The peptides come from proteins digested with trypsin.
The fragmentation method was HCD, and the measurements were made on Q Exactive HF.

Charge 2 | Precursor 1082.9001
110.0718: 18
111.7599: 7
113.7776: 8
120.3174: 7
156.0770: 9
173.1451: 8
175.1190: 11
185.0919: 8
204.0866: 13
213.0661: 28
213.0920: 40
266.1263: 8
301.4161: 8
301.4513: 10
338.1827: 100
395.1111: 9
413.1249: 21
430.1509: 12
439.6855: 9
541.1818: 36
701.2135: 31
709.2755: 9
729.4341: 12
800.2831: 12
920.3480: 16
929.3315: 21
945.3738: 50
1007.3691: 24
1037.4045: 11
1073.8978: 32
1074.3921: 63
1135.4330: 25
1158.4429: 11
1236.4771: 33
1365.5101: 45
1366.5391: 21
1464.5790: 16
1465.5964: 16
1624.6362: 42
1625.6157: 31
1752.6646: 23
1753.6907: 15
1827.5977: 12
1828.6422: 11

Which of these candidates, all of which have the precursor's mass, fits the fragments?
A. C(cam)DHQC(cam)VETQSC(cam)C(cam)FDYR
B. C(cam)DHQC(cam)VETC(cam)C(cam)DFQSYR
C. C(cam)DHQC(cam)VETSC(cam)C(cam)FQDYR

Answer: A
Ion matches (b and y): 18 for A, 15 for B and 15 for C.

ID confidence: 99%
Marked peaks: y1 (175.1190), y2 (338.1827), y6 (920.3480), y7 (1007.3691), y8 (1135.4330), y9 (1236.4771), y10 (1365.5101), y11 (1464.5790), y12 (1624.6362), y13 (1752.6646), y14²⁺ (945.3738), b3 (413.1249), b4 (541.1818), b5 (701.2135), b6 (800.2831), b7 (929.3315), b9 (1158.4429), b14 (1827.5977), b3-H2O (395.1111), parent-H2O²⁺ (1073.8978), parent-NH3²⁺ (1074.3921), int HQ (266.1263), imm H (110.0718)